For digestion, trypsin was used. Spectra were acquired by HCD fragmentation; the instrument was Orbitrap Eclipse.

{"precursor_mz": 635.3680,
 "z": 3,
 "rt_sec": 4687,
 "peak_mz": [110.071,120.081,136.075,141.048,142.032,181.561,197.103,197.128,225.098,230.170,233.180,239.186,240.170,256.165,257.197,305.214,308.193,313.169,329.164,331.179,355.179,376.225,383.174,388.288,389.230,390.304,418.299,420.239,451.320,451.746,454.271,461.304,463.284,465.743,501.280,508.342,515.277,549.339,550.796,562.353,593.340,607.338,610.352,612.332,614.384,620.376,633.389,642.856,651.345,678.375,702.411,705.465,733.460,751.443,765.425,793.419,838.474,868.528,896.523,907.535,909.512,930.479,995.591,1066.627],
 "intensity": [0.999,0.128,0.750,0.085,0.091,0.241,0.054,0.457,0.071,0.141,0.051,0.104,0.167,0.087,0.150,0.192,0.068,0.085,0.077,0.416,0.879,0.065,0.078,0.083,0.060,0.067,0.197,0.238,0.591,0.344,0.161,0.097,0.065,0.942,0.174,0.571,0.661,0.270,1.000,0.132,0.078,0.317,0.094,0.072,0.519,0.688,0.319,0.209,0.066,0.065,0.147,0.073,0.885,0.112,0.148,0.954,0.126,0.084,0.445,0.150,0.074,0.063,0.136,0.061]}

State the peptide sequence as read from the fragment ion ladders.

At charge 3+, a precursor m/z of 635.3680 gives a neutral mass of 1903.082 Da.

y ladder, read from the C-terminal end, beginning with water plus a proton (19.018):
y1 451.320: +432.302 = K(+304.21)
y2 614.384: +163.064 = Y
y3 751.443: +137.059 = H
y4 838.474: +87.031 = S
y5 909.512: +71.038 = A
MH+ exceeds the last y ion by 994.58, corresponding to an unassigned stretch

b series (read from the N-terminus; start 1.007, a proton):
b1 418.299: +417.292 = L/I with the terminal +304.21
b2 549.339: +131.040 = M
b3 620.376: +71.037 = A
b4 733.460: +113.084 = L/I
b5 896.523: +163.063 = Y
b6 995.591: +99.068 = V
b7 1066.627: +71.036 = A

Answer: the peptide is [TMTpro]-LMALYVASHYK[TMTpro], with calculated mass 1903.089 Da. The ladders do not distinguish L from I.

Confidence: almost certain
Fragment annotation: 110.07 is H immonium, 136.08 is Y immonium, 305.21 is tag ion, 376.23 is y3++, 390.30 is a1, 418.30 is b1, 451.32 is y1, 549.34 is b2, 614.38 is y2, 620.38 is b3, 705.47 is a4, 733.46 is b4, 751.44 is y3, 838.47 is y4, 868.53 is a5, 896.52 is b5, 909.51 is y5, 995.59 is b6, 1066.63 is b7